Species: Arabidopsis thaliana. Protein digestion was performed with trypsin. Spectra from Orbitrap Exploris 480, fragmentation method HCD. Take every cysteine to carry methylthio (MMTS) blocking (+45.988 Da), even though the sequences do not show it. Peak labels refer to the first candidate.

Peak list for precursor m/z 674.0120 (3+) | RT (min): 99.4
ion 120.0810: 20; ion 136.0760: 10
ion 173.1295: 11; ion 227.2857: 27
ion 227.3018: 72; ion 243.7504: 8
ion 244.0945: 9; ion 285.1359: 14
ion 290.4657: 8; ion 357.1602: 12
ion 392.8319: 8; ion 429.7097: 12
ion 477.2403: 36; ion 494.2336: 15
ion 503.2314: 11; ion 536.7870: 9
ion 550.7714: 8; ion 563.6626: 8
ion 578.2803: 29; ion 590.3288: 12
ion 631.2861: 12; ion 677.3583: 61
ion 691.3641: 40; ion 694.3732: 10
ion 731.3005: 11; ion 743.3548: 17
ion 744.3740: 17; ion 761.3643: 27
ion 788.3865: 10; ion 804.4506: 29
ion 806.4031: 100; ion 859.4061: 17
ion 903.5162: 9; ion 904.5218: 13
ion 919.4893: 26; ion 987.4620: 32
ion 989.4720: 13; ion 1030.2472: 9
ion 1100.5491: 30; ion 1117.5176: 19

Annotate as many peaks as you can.
120.0810 -> F immonium; 285.1359 -> b2; 357.1602 -> int(PMQ); 429.7097 -> b7++; 578.2803 -> y5; 691.3641 -> y6; 743.3548 -> b6-H2O; 761.3643 -> b6; 804.4506 -> y7; 903.5162 -> y8; 1117.5176 -> b9

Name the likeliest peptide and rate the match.
FHFELSPMQVLITENSK
Match confidence: 0.99
Lower-ranked matches: -